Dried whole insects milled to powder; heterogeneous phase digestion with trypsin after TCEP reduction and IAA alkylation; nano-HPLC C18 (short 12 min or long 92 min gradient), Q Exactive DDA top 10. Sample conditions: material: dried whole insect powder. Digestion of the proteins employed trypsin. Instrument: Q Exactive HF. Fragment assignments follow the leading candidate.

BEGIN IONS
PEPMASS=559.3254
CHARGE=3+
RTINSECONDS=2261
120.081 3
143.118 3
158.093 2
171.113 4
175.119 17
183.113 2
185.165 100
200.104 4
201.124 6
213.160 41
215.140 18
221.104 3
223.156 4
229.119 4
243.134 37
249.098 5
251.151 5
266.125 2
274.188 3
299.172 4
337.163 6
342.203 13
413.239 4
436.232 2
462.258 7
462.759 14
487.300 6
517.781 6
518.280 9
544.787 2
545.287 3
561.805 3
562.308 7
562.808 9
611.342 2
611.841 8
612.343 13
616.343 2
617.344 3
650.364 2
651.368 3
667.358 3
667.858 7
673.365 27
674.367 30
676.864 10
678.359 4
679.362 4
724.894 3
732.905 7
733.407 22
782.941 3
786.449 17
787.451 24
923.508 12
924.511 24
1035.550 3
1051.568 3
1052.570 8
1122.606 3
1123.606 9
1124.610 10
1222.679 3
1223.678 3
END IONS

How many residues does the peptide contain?
The peptide is 15 residues long.

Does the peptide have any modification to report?
No modifications to list.

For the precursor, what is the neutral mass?
With 1.00728 as the proton mass, (m/z − 1.00728) × 3 = 1674.954 Da.

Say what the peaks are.
175.119 = y1 +R, 274.188 = y2 +V, 487.300 = y4 +NV, 616.343 = y5 +E, 673.365 = y6 +G, 786.449 = y7 +L, 923.508 = y8 +H, 462.258 = y8++, 1051.568 = y9 +Q, 1122.606 = y10 +A, 561.805 = y10++, 611.342 = y11++ +V, 213.160 = b2 +LV, 158.093 = y1-NH3, 185.165 = a2, 143.118 = int. VA-CO, 171.113 = int. VA, 200.104 = int. AQ, 201.124 = int. EV-CO, 215.140 = int. LE-CO, 223.156 = int. HL-CO, 229.119 = int. EV, 243.134 = int. LE, 251.151 = int. HL, 266.125 = int. QH, 299.172 = int. VAQ, 337.163 = int. AQH, 342.203 = int. VLE, 413.239 = int. LEVA, 436.232 = int. VAQH

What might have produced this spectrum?
LVLEVAQHLGENVVR
Estimated confidence: 99%

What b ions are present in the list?
b2.

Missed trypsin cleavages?
Missed cleavages: none.

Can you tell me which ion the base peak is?
m/z: 185.165 | Ion: a2 | Description: the first 2 residues (LV), charge 1+, minus CO

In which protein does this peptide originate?
ATP synthase subunit beta (A0A1P9FG40, Locusta migratoria), residues 92 to 106.